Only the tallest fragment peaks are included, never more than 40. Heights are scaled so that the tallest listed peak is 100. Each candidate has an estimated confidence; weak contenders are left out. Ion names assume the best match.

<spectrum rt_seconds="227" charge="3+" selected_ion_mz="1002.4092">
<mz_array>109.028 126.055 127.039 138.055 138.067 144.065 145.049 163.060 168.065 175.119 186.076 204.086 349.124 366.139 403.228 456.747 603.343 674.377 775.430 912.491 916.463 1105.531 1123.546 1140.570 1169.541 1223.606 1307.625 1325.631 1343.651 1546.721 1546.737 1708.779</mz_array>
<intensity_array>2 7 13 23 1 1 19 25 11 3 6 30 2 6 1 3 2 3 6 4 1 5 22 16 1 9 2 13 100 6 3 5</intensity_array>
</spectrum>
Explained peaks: HexNAc fragment oxonium at 138.06; HexNAc fragment oxonium at 144.07; HexNAc-2H2O oxonium at 168.07; y1 at 175.12; HexNAc-H2O oxonium at 186.08; HexNAc oxonium at 204.09; b3-NH3 at 349.12; HexHexNAc oxonium at 366.14; y3 at 403.23; y8 2+ at 456.75; y5 at 603.34; y6 at 674.38; y7 at 775.43; y8 at 912.49; Y0 at 1140.57; Y1 at 1343.65; Y2 at 1546.74; Y3 at 1708.78
Best candidate: NN(HexNAc2Hex9)HTASILDR - 90%
Formula: C116H193N19O72; Cleavages seen: 6 of 9; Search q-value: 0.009; Stretches of unproven order: S6-I7, L8-D9

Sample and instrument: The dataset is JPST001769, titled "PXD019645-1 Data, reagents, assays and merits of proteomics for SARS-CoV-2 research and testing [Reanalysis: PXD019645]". Digestion was done with trypsin. The instrument in this experiment was Orbitrap Fusion Lumos.